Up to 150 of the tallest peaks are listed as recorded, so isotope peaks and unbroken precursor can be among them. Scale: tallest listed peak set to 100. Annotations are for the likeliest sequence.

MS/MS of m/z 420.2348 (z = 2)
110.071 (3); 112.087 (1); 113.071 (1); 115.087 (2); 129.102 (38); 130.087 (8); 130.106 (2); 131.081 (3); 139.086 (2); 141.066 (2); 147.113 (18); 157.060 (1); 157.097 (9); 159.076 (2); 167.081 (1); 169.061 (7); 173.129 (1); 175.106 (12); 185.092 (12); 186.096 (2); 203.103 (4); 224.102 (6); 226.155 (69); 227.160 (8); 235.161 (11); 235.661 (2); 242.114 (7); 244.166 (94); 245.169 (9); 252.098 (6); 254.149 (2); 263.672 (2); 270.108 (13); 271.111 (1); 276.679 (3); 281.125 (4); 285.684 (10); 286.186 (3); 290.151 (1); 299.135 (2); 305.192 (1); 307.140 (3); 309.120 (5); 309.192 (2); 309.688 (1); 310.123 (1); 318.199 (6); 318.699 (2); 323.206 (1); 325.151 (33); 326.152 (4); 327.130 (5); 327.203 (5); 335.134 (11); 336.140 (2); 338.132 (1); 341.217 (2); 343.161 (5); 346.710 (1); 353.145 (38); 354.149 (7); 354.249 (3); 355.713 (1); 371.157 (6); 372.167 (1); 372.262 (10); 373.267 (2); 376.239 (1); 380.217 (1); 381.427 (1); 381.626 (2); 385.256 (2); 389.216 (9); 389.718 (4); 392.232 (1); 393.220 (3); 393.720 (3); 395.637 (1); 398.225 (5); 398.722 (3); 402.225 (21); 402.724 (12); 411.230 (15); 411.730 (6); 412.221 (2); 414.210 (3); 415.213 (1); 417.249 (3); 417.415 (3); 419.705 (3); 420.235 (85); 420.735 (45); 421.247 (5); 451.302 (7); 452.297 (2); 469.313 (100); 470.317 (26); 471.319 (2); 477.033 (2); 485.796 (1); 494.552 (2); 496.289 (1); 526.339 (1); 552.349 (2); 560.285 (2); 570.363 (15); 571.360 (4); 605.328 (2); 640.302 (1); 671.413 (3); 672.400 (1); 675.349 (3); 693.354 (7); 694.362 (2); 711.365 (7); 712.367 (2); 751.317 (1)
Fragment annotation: y1 (147.113), y2 (244.166), y3 (372.262), y4 (469.313), y4^2+ (235.161), y5 (570.363), y5^2+ (285.684), y6 (671.413), b2 (169.061), b3 (270.108), b4 (371.157), b7 (693.354), y1-H2O (129.102), y1-NH3 (130.087), y2-H2O (226.155), y3-H2O (354.249), y4-H2O (451.302), y5-H2O (552.349), y5-H2O^2+ (276.679), y6-H2O^2+ (327.203), y7-H2O^2+ (355.713), b3-H2O (252.098), b4-H2O (353.145), b7-H2O (675.349), a2 (141.066), a3 (242.114), a4 (343.161), precursor-H2O^2+ (411.230), precursor^2+ (420.235), GT-CO internal (131.081), GT internal (159.076), TT-CO internal (175.106), TT-H2O internal (185.092), TT internal (203.103), PKP internal (323.206), y1-H2O isotope (130.106), TT-H2O internal isotope (186.096), y2-H2O isotope (227.160), y4^2+ isotope (235.661), y2 isotope (245.169), b3 isotope (271.111), y5^2+ isotope (286.186), b4-H2O isotope (354.149), y3 isotope (373.267), precursor-H2O^2+ isotope (411.730), precursor^2+ isotope (420.735), y4 isotope (470.317), y4 2nd isotope (471.319), y5 isotope (571.360), b7 isotope (694.362)
Sequences that fit:
- (pyro)-EGTTPKPK - 0.70
Neutral mass: 838.455 Da

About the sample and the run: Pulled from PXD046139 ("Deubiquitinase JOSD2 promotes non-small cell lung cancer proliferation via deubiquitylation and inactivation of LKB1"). Species: Homo sapiens. The study asks how the deubiquitinase JOSD2 promotes non-small cell lung cancer growth, and it identifies LKB1 as a substrate whose kinase activity JOSD2 suppresses. Protease used: trypsin. Fragment spectra were generated by HCD and measured on Q Exactive Plus.